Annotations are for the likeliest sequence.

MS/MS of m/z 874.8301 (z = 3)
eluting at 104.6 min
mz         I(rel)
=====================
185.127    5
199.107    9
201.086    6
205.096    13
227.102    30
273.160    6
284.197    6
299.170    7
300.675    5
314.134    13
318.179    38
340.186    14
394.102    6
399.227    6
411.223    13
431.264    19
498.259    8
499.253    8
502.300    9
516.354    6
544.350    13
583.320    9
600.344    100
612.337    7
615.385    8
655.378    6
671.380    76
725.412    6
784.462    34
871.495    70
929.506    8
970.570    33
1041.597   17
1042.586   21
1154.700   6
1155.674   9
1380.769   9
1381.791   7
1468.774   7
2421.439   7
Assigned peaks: 600.34 -> y6, 671.38 -> y7, 871.50 -> y9, 318.18 -> b3, 784.46 -> y8, 970.57 -> y10, 227.10 -> int PE, 1042.59 -> b10, 431.26 -> b4, 1041.60 -> y11, 340.19 -> int PEL, 544.35 -> b5, 205.10 -> b2, 314.13 -> int SPE, 411.22 -> int PELA, 1155.67 -> b11, 199.11 -> int PE-CO, 1380.77 -> y14, 583.32 -> y6-NH3, 929.51 -> b9, 615.39 -> b6, 299.17 -> int QGI, 725.41 -> y15-H2O 2+, 284.20 -> int GIL, 201.09 -> int AE, 1154.70 -> y12, 516.35 -> a5, 300.68 -> y6 2+, 185.13 -> int LA
Best match: GFLLLAEQGILSPELAVSLAPSAGLR
Confidence: almost certain, 99%
Elemental formula: C120H200N30O35
Backbone bonds with an ion: 16 of 25
Protein match: DUF86 domain-containing protein (NITMOv2_2742, A0A0K2GEW4)
Location: 77-102
Neutral mass: 2621.468 Da
Order not shown by the fragments: G1-F2, E7-G9, P13-E14, P21-R26

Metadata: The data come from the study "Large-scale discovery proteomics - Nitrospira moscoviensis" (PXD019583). Derived from Nitrospira moscoviensis. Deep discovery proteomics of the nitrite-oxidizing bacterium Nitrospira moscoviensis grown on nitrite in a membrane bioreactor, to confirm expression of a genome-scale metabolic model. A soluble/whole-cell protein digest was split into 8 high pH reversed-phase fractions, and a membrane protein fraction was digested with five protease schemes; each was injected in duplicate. Sample conditions: run type: fraction series; strain: M-1; genome: NZ_CP011801.1; material: cells; medium: NOB mineral salts medium with nitrite; setting: membrane bioreactor, steady state; extract: soluble protein fraction, high pH reversed-phase fractionated; fraction: high pH fraction 2. The sample was digested using trypsin. Analysis was carried out on Q Exactive.